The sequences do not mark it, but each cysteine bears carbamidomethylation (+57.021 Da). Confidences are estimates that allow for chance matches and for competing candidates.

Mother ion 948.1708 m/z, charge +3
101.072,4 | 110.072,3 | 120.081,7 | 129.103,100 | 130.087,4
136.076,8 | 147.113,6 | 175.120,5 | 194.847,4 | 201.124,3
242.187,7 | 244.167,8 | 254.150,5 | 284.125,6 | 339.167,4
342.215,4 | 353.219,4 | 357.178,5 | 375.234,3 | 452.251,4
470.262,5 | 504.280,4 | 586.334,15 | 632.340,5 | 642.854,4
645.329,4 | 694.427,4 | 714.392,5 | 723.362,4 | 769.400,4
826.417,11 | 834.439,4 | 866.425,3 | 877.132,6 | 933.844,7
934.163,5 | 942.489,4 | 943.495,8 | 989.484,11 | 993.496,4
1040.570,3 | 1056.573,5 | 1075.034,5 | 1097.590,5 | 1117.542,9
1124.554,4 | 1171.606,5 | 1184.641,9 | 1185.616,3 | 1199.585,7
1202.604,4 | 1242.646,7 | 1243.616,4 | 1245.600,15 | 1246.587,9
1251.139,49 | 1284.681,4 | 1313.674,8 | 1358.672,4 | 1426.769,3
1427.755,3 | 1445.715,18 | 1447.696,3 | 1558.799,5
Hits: {"(+43.01)-GLKPGVVYEGQLISIQQYGHQEVTR": "99%"}
Mods: carbamylation on the N-terminus | Calculated mass: 2841.4773 Da | Explained intensity: 49% | Backbone bonds with an ion: 19 of 24 | Order not fixed by the main ion series: G1-L2, G5-V6, E9-Q11, V23-T24
Marked peaks: 175.120 = y(1) | 375.234 = y(3) | 504.280 = y(4) | 632.340 = y(5) | 769.400 = y(6) | 826.417 = y(7) | 989.484 = y(8) | 1117.542 = y(9) | 1245.600 = y(10) | 1358.672 = y(11) | 1445.715 = y(12) | 723.362 = y(12)(2+) | 1558.799 = y(13) | 993.496 = y(17)(2+) | 1075.034 = y(18)(2+) | 1124.554 = y(19)(2+) | 1202.604 = y(21)(2+) | 1251.139 = y(22)(2+) | 877.132 = y(23)(3+) | 342.215 = b(3) | 694.427 = b(7) | 1171.606 = b(11) | 1284.681 = b(12) | 642.854 = b(12)(2+) | 1242.646 = y(22)-NH3(2+) | 942.489 = precursor-NH3(3+) | 201.124 = int IS | 242.187 = int LK | 254.150 = int PGV | 339.167 = int QEV-H2O | 353.219 = int PGVV | 357.178 = int QEV | 645.329 = int PGVVYE | 101.072 = immonium Q | 110.072 = immonium H | 136.076 = immonium Y

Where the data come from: The sample comes from Homo sapiens. Plasma or serum proteins digested (trypsin) in an automatable workflow; some samples depleted and fractionated by basic reversed-phase; single-run 20 min gradient LC-MS/MS on Q Exactive instruments with label-free quantification. Protein cleavage by trypsin. For these spectra the fragmentation method was HCD.